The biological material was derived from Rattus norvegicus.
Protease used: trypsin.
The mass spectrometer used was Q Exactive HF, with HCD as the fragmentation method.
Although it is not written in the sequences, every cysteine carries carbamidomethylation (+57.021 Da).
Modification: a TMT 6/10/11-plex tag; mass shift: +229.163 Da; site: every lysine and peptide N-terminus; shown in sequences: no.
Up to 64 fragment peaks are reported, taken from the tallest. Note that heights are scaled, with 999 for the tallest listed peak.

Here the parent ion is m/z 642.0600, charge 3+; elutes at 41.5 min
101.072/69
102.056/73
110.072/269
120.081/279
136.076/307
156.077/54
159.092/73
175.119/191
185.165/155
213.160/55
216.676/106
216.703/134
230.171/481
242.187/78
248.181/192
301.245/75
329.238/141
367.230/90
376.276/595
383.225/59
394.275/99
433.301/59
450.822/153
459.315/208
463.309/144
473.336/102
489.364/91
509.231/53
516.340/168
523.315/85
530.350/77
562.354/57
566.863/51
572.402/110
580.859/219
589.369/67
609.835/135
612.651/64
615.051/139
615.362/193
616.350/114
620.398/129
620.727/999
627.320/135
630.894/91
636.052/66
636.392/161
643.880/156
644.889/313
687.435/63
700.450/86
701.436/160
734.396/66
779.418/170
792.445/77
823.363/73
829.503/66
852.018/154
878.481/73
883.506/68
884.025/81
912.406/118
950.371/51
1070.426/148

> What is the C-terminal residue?
Lysine, written K.

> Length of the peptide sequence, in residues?
The peptide is 10 residues long.

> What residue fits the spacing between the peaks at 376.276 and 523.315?
The separation is 147.039, consistent with methionine (M) with oxidation at residue mass 147.035.

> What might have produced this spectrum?
KVTLMEQLM(ox)K (very high)

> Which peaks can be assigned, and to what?
* 620.727 = prec-CH4SO+++
* 376.276 = y1
* 230.171 = tag ion
* 644.889 = b7++
* 580.859 = b6++
* 459.315 = y2-CH4SO
* 516.340 = b5++
* 636.392 = y3
* 701.436 = b8++
* 450.822 = b4++
* 394.275 = b3++
* 523.315 = y2
* 102.056 = imm E
* 101.072 = imm Q
* 636.052 = prec-H2O+++
* 829.503 = y5-CH4SO
Probable co-eluting peptide: DLSAYVVNNADDMDR/3 at m/z 642.98, with y1 175.119, b4 616.350, b5 779.418, b6 878.481, y8 950.371